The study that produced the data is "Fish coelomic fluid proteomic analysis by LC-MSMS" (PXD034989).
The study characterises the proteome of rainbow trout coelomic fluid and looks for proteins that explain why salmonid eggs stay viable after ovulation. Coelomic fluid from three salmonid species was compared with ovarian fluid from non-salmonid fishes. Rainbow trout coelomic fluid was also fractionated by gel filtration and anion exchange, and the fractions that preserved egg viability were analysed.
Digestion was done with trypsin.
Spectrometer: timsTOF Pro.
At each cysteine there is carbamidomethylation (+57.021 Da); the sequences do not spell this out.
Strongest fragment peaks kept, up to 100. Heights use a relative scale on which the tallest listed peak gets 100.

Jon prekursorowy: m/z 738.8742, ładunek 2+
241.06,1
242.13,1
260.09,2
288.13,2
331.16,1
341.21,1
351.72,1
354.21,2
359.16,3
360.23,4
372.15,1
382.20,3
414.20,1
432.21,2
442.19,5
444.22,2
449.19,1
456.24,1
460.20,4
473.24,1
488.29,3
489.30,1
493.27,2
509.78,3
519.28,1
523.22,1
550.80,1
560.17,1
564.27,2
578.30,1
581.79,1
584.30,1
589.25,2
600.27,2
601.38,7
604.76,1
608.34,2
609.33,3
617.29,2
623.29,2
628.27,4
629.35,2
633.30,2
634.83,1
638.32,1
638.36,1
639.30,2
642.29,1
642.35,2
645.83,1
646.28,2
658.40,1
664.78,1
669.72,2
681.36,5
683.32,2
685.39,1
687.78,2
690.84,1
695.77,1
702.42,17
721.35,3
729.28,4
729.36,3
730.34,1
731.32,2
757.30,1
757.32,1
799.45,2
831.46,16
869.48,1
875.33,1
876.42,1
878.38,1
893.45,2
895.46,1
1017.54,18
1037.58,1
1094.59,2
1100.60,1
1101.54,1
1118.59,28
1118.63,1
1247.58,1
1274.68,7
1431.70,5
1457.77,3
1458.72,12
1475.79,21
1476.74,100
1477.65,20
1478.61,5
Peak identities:
y3 360.23
y4 488.29
y5 601.38
y6 702.42
y7 831.46
y8 1017.54
y9 1118.59
y10++ 609.33
y11 1274.68
y12++ 681.36
b3 260.09
b5 460.20
b6 646.28
y6-NH3 685.39
b6-H2O 628.27
b7-H2O 757.32
a5 432.21
p 1476.74
internal GVTW 444.22
Leading candidate: DSGVTWETLQGKR - 99%
Formula: C63H101N19O22
Precursor mass error: -2.0 ppm
Share of listed intensity explained: 57%
Backbone bonds with an ion: 10 of 12
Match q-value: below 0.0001
Source protein: Serotransferrin (tfa, A0A8D0AFZ3)
Neutral mass: 1475.734 Da
Stretches of unproven order: G11-R13